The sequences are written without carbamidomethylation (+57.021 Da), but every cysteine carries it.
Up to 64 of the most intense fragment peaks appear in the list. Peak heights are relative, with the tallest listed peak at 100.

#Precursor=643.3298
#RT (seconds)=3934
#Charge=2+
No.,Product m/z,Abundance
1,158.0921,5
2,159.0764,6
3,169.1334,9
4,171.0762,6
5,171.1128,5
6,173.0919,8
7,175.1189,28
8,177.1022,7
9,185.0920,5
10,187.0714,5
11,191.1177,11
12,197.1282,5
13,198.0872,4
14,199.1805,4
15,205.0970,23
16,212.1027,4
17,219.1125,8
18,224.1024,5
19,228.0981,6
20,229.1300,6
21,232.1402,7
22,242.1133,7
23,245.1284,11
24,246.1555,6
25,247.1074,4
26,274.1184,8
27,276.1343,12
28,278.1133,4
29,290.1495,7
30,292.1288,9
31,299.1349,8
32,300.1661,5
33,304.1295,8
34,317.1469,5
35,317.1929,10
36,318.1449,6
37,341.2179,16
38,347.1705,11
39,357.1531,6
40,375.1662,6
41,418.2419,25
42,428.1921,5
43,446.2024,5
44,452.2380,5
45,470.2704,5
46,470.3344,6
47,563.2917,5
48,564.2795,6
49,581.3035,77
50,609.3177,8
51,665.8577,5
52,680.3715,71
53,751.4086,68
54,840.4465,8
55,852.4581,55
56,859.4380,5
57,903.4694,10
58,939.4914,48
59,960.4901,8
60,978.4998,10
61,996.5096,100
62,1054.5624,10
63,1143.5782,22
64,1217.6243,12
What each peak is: y1 +R 175.1189, y2 +A 246.1555, y3 +A 317.1929, y4 +T 418.2419, y5 +Y 581.3035, y6 +V 680.3715, y7 +A 751.4086, y8 +T 852.4581, y9 +S 939.4914, y10 +G 996.5096, y11 +F 1143.5782, b3 +AAF 290.1495, b4 +G 347.1705, y1-NH3 158.0921, y2-NH3 229.1300, y3-NH3 300.1661, y5-H2O 563.2917, y5-NH3 564.2795, y10-H2O 978.4998, int AV 171.1128, int TA 173.0919, int FG-CO 177.1022, int AF-CO 191.1177, int FG 205.0970, int AF 219.1125, int FGS-H2O 274.1184, int AFG 276.1343, int FGS 292.1288, int GSTA 317.1469
First choice: AAFGSTAVYTAAR
Estimated confidence: almost certain
PTMs: none | Calculated mass: 1284.6463 Da | Bond coverage: 11 of 12 | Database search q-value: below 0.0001 | Protein's organism: Ruegeria pomeroyi | Measured neutral mass: 1284.645 Da | Order taken from the database: none

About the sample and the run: The study's record names Alteromonas macleodii and Ruegeria pomeroyi DSS-3. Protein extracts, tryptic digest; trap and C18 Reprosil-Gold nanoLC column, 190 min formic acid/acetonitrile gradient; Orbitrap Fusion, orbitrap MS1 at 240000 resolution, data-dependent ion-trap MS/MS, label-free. Recorded for this sample: strain: DSS-3; material: cells; medium: glucose + acetate. Cleaved with trypsin. MS used: Orbitrap Fusion.